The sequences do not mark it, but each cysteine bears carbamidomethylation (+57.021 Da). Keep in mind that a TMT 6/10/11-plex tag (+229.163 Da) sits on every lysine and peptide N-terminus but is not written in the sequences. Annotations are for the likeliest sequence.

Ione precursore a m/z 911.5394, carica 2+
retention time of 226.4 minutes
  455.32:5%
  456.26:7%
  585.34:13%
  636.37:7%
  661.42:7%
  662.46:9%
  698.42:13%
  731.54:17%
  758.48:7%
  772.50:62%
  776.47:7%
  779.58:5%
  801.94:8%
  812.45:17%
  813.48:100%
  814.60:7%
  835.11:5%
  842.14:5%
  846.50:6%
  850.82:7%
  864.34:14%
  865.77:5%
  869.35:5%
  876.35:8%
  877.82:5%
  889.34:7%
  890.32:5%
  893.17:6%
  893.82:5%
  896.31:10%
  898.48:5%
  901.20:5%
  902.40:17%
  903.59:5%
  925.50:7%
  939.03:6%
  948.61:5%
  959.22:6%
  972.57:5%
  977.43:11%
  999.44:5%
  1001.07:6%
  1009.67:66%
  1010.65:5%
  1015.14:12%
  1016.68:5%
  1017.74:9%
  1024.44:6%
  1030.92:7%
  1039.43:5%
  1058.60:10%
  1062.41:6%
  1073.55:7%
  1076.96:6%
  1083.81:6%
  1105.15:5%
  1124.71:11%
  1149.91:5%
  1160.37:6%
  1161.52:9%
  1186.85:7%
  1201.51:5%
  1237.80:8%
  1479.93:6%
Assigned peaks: 636.37 y(3), 1009.67 y(6), 1124.71 y(7), 1237.80 y(8), 1479.93 y(10), 456.26 b(2), 585.34 b(3), 698.42 b(4), 813.48 b(5), 1073.55 b(7), 772.50 b(9)++, 731.54 y(4)-H2O or y(10)-H2O++, 902.40 precursor-H2O++, 814.60 b(5) iso1, 1010.65 y(6) iso1
Match: LLEIDPYLKPY
ID confidence: 0.99
Modifications: only the fixed ones | Formula: C83[13C]8H142N14[15N]2O22 | Monoisotopic mass: 1821.0694 Da | Share of listed intensity explained: 51% | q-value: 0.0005 | From protein: 1,4-alpha-glucan branching enzyme (Gbe1, A0A0G2JTB2) | Termini: one end was not made by the enzyme

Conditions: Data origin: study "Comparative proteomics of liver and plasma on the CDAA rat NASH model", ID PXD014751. Sample source (organism): Rattus norvegicus. Conditions of this sample: strain: Han Wistar (RjHan:WI); time: 12 weeks on diet; diet: CDAA and CSAA animals mixed in one TMT plex. Protein digestion was performed with trypsin. Spectra from Orbitrap Fusion Lumos, fragmentation method CID. Fragments were measured at unit resolution, so match them within 0.5 m/z.